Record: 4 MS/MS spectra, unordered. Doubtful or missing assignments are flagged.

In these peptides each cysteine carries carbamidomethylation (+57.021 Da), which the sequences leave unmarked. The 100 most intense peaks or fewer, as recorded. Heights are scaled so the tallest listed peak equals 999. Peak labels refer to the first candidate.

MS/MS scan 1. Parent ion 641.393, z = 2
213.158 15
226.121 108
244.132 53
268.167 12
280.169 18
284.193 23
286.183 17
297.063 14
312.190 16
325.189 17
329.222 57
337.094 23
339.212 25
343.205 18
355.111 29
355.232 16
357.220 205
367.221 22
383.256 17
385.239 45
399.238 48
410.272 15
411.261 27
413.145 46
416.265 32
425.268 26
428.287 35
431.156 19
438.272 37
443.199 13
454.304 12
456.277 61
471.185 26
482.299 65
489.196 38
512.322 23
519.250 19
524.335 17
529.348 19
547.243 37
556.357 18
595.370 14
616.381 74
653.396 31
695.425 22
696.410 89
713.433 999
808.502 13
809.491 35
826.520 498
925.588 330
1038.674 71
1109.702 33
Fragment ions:
b3-H2O	226.121
b3	244.132
a4	329.222
b4	357.220
y3-NH3	399.238
int. LPSL	411.261
y3	416.265
b5-H2O	438.272
int. PSLK[Propionyl]	482.299
y4-NH3	512.322
y4	529.348
y5	616.381
y6-H2O	695.425
y6-NH3	696.410
y6	713.433
y7-H2O	808.502
y7-NH3	809.491
y7	826.520
y8	925.588
y9	1038.674
y10	1109.702
Peptide matches:
* ATALVLPSLK[Propionyl]GR	fairly high
Modified residues: propionylation on K10
Cleavages seen: 8 of 11
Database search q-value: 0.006
Order not shown by the fragments: A1-T2, K10-R12

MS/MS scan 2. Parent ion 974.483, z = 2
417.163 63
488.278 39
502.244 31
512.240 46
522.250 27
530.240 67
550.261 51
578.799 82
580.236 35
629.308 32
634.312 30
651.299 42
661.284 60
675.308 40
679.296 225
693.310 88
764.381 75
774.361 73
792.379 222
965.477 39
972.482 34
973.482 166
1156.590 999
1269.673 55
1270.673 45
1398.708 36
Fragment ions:
int. SAEE	417.163
y3	488.278
y9++	578.799
a6	651.299
b6-H2O	661.284
b6	679.296
y12++	764.381
b7-H2O	774.361
b7	792.379
precursor-H2O++	965.477
y9	1156.590
y10	1269.673
y10 isotope	1270.673
y11	1398.708
Peptide matches:
* YVSAEEIPAEELEK[Propionyl]ER	very low

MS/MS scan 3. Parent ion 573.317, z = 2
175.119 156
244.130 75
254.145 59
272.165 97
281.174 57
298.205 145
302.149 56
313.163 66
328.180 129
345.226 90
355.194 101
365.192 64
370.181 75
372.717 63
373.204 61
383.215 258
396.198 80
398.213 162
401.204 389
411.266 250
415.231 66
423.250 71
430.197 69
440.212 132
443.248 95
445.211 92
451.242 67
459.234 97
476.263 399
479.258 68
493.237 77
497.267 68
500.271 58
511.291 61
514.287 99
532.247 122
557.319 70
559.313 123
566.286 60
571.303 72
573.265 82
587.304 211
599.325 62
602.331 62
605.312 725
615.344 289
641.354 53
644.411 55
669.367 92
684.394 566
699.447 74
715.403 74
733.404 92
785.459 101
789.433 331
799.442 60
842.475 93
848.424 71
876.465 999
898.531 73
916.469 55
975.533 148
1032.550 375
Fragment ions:
y1	175.119
int. GVS	244.130
y3	345.226
int. SK[Propionyl]E	401.204
int. K[Propionyl]EM	445.211
y4-NH3	459.234
y4	476.263
y8-H2O++	479.258
int. VSK[Propionyl]E	500.271
int. SK[Propionyl]EM	532.247
y5-H2O	587.304
y5	605.312
y6	789.433
y7	876.465
y8	975.533
y9	1032.550
Peptide matches:
* LGVSK[Propionyl]EMLGR	fairly high
Modified residues: propionylation on K5
Cleavages seen: 8 of 9
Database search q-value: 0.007
Order not shown by the fragments: L8-G9

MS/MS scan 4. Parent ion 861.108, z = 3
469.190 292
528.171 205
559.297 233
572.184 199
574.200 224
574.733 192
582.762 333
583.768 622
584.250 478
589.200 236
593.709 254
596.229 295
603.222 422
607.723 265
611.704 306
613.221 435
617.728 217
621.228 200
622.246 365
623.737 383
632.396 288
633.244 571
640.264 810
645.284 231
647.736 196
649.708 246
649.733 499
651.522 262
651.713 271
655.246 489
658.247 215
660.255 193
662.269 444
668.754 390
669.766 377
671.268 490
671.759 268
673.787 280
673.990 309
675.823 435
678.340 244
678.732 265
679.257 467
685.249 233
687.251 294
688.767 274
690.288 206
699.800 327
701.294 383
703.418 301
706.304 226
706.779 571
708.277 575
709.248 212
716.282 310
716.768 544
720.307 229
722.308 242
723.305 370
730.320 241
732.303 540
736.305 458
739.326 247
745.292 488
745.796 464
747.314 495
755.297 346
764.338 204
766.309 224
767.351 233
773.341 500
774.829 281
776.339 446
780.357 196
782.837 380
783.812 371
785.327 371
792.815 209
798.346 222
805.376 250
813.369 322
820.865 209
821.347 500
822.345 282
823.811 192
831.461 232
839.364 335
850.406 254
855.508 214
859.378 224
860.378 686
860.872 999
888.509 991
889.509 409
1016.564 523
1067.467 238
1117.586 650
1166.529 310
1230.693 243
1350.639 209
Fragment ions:
y6	632.396
y7	703.418
b7-H2O	706.304
b8-H2O	821.347
b8-H2O isotope	822.345
b8	839.364
y9	888.509
y9 isotope	889.509
y10	1016.564
b10	1067.467
b11	1166.529
y12	1230.693
b13	1350.639
Peptide matches:
* EVGAGYFDEVVLALTQGQASTLALK selected as M+1	fairly high
Modified residues: none
Cleavages seen: 8 of 24
Order not shown by the fragments: E1-D8, E9-V10, L12-A13, L14-T15, G17-Q18, S20-K25

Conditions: The eleven runs carry a common code (Tth41MS) followed by a letter (B, C or D), which may denote samples or conditions. The digest was prepared with trypsin.